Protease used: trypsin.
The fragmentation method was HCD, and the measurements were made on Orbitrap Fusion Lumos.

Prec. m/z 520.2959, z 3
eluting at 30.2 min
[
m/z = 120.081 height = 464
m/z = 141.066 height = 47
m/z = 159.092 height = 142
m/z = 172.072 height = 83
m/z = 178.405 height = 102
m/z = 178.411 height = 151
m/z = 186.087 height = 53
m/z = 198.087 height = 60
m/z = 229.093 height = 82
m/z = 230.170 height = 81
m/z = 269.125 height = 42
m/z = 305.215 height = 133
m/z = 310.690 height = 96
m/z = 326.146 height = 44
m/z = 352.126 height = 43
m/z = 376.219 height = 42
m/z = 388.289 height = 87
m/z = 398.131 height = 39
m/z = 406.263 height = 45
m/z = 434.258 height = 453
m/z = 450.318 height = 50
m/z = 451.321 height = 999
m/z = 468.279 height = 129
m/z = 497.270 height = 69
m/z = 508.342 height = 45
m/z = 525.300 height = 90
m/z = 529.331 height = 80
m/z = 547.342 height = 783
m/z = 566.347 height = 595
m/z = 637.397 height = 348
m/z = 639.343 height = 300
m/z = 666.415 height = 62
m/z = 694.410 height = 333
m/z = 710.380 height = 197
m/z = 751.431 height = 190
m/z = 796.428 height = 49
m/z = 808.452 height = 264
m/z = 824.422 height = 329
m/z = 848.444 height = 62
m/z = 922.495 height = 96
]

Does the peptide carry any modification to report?
Yes, as follows: a TMTpro tag on the N-terminus and a TMTpro tag on K9.

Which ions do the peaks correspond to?
| m/z | ion |
|---|---|
| 120.081 | immonium F |
| 172.072 | GN internal |
| 186.087 | NA internal |
| 229.093 | GGN internal |
| 305.215 | cleaved tag |
| 376.219 | y4(2+) |
| 406.263 | a1 |
| 434.258 | b1 |
| 451.321 | y1 |
| 529.331 | b2-H2O |
| 547.342 | b2 |
| 566.347 | y2 |
| 666.415 | a3 |
| 694.410 | b3 |
| 751.431 | b4 |
| 808.452 | b5 |
| 848.444 | y6-NH3 |
| 922.495 | b6 |

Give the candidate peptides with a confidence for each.
(+304.21)-EIFGGNADK(+304.21)
Confidence in the match: confident, 99%

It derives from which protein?
Myoferlin (MYOF, Q9NZM1), residues 383 to 391.